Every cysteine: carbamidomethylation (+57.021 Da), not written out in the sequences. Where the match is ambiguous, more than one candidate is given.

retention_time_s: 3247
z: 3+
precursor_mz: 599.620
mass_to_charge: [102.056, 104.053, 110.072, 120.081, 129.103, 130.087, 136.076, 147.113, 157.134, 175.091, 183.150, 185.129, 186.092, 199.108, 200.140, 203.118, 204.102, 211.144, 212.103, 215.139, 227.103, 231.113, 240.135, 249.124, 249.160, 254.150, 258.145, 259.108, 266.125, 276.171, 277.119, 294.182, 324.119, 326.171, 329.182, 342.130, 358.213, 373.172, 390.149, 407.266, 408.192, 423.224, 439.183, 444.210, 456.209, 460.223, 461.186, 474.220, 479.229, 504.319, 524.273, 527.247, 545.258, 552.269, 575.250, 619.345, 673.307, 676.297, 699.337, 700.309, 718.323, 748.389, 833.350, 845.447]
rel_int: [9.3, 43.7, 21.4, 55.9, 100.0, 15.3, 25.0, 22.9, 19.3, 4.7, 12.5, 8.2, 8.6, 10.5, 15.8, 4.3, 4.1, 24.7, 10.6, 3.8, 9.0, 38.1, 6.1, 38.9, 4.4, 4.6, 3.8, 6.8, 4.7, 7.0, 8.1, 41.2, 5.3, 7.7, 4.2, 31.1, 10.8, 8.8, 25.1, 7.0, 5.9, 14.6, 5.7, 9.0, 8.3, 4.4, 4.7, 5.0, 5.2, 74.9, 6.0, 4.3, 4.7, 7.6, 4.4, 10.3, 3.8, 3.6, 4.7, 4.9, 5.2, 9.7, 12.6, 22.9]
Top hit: EFMAKEDTPEDPLFK
Match probability: 0.99
Modifications: none
Monoisotopic mass: 1795.8339 Da
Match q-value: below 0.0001
Species: Mus musculus
Neutral mass: 1795.838 Da
Assigned peaks: y1 at 147.113 | y2 at 294.182 | y3 at 407.266 | y4 at 504.319 | y5 at 619.345 | y6 at 748.389 | y7 at 845.447 | y7^2 at 423.224 | b2 at 277.119 | y1-18 at 129.103 | y1-17 at 130.087 | y2-18 at 276.171 | b2-18 at 259.108 | b3-18 at 390.149 | b4-18 at 461.186 | b6-18 at 718.323 | b7-18 at 833.350 | a1 at 102.056 | a2 at 249.124 | int(PL-28) at 183.150 | int(TP) at 199.108 | int(AK) at 200.140 | int(PL) at 211.144 | int(PE) at 227.103 | int(KE-18) at 240.135 | int(KE) at 258.145 | int(PED-18) at 324.119 | int(DPL) at 326.171 | int(AKE) at 329.182 | int(PED) at 342.130 | int(PLF) at 358.213 | int(KED) at 373.172 | int(PEDP) at 439.183 | int(AKED) at 444.210 | int(MAKE) at 460.223 | int(KEDT) at 474.220 | int(PEDPL) at 552.269 | int(PEDPLF) at 699.337 | imm M at 104.053 | imm F at 120.081

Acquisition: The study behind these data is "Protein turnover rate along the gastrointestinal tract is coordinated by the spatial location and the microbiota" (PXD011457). The analysed material came from Mus musculus. The sample: fraction: SAX fraction pH 3. Enzyme used for proteolysis: trypsin. Note that fragmentation was by HCD.